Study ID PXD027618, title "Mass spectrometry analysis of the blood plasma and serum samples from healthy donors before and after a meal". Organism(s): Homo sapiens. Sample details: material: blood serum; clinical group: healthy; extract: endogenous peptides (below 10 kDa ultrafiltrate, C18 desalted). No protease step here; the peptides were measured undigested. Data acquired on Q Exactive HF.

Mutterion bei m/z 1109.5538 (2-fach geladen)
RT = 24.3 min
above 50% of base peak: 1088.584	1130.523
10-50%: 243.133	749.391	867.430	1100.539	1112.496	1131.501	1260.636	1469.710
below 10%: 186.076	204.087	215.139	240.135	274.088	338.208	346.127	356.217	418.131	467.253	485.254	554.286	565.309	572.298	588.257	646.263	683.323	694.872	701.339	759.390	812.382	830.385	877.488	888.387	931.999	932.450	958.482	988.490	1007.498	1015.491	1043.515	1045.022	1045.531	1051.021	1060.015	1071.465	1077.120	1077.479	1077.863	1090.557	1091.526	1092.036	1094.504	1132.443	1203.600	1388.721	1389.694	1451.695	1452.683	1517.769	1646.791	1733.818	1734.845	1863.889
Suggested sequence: EILESEEKGDPNKPSGFRSV
Estimated confidence: 0.99
Other contenders: none in contention
Elemental formula: C95H152N26O35; Error: +0.8 ppm; Share of listed intensity explained: 75%; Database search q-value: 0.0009; Neutral mass: 2217.093 Da; Residues whose order the peaks leave open: P11-N12, P14-S15, G16-R18
Assigned peaks: [(215.139, "a2"), (243.133, "b2"), (338.208, "b3-H2O"), (346.127, "int. ESE"), (356.217, "b3"), (467.253, "b4-H2O"), (485.254, "b4"), (554.286, "b5-H2O"), (565.309, "y5"), (572.298, "b5"), (683.323, "b6-H2O"), (694.872, "y13^2+"), (701.339, "b6"), (749.391, "y7"), (759.390, "y14^2+"), (812.382, "b7-H2O"), (830.385, "b7"), (867.430, "y16^2+"), (877.488, "y8"), (958.482, "b8"), (988.490, "y18^2+"), (1007.498, "b18^2+"), (1015.491, "b9"), (1045.022, "y19^2+"), (1045.531, "y19^2+ M+1"), (1051.021, "b19^2+"), (1088.584, "y10"), (1100.539, "p-H2O^2+"), (1112.496, "b10-H2O"), (1130.523, "b10"), (1203.600, "y11"), (1260.636, "y12"), (1388.721, "y13"), (1451.695, "b13-H2O"), (1452.683, "b13-NH3"), (1469.710, "b13"), (1517.769, "y14"), (1646.791, "y15"), (1733.818, "y16")]